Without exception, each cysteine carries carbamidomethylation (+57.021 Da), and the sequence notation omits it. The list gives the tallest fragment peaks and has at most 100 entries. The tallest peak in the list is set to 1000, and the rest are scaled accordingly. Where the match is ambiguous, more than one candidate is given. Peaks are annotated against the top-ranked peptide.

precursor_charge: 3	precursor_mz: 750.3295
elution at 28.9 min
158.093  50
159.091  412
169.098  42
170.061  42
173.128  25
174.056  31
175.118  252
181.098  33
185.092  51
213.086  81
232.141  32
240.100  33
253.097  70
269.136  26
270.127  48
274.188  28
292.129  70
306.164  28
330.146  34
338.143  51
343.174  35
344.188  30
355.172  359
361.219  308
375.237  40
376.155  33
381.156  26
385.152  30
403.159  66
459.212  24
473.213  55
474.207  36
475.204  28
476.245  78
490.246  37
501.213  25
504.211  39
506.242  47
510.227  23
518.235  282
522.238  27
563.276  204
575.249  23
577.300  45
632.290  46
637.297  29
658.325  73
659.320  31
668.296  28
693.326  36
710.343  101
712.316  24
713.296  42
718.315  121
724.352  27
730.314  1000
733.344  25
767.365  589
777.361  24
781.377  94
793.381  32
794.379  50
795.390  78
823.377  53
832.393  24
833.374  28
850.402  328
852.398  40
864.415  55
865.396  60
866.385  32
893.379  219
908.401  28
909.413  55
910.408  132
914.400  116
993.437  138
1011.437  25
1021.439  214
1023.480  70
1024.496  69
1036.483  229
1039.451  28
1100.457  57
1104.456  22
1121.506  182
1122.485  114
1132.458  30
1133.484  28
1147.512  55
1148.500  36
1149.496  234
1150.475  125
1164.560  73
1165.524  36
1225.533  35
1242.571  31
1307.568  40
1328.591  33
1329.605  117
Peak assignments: y1 (175.118); y2 (274.188); y3 (361.219); y4 (476.245); y5 (563.276); y6 (710.343); y7 (767.365); y8 (914.400); y14^2+ (866.385); b3 (355.172); b4 (518.235); b6 (730.314); b7 (893.379); b8 (1021.439); b9 (1149.496); b9^2+ (575.249); b10^2+ (668.296); y1-17 (158.093); y3-17 (344.188); y4-17 (459.212); y6-17 (693.326); y8-64 (850.402); y9-64 (1036.483); b3-17 (338.143); b4-17 (501.213); b6-17 (713.296); b9-17 (1132.458); a8 (993.437); a9 (1121.506); internal PD-28 (185.092); internal PD (213.086); internal YQ (292.129); internal PDYQ (504.211); immonium W (159.091)
Candidate peptides:
1. [Delta:H(2)C(2)]-RGDYPDYQQWM[Oxidation]GFSDSVR | very likely
Modified residues: an acetaldehyde adduct on the N-terminus and oxidation on M11
Calculated monoisotopic mass: 2247.9644 Da
Mass error: +1.0 ppm
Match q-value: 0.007
Observed mass: 2247.967 Da
Residues whose order the peaks leave open: R1-D3, P5-D6

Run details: Sample organism: Mus musculus. Protein cleavage by trypsin. Fragment spectra were generated by HCD and measured on LTQ Orbitrap Velos.